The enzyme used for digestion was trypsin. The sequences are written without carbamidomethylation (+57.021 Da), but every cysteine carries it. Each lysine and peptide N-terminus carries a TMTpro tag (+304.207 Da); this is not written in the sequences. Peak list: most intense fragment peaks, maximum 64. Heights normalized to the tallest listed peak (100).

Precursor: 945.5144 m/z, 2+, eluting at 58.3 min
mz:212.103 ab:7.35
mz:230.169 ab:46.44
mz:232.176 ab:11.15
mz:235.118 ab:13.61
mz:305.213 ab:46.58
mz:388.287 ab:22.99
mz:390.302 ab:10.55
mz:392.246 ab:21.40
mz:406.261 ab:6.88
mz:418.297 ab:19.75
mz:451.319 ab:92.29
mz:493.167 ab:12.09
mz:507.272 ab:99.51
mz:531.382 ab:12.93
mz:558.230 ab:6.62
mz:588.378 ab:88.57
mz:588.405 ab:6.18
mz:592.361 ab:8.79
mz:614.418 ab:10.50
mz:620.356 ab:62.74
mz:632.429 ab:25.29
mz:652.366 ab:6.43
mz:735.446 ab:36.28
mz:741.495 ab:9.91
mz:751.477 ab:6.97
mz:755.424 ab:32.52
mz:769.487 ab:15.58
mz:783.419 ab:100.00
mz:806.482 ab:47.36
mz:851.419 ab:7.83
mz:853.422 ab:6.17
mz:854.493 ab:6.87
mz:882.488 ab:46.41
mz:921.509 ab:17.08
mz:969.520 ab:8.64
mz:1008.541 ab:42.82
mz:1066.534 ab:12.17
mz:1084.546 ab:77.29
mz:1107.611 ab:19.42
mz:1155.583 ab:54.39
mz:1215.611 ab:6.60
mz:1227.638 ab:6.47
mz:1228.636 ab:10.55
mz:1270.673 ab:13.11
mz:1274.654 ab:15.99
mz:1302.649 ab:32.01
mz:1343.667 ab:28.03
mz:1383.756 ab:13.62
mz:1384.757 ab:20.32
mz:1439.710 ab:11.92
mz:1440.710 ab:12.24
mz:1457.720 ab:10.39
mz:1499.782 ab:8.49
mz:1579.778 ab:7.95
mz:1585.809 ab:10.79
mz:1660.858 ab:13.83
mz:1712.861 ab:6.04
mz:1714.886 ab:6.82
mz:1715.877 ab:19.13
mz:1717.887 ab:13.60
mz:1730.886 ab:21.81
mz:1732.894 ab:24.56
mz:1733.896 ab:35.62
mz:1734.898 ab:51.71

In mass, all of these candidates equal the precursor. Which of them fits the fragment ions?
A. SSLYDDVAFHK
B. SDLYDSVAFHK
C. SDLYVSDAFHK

Select C (SDLYVSDAFHK). Per candidate, the matched b and y ions number 11 for A, 15 for B and 19 for C.

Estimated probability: 0.99
Ions assigned:
- y1, 451.32
- y2, 588.38
- y3, 735.45
- y4, 806.48
- y5, 921.51
- y6, 1008.54
- y7, 1107.61
- y8, 1270.67
- y9, 1383.76
- b1, 392.25
- b2, 507.27
- b3, 620.36
- b4, 783.42
- b5, 882.49
- b6, 969.52
- b7, 1084.55
- b8, 1155.58
- b9, 1302.65
- b10, 1439.71
- b7-H2O, 1066.53
- a3, 592.36
- a4, 755.42
- a5, 854.49
- a9, 1274.65
- intact tag, 305.21
- y9 isotope, 1384.76
- b10 isotope, 1440.71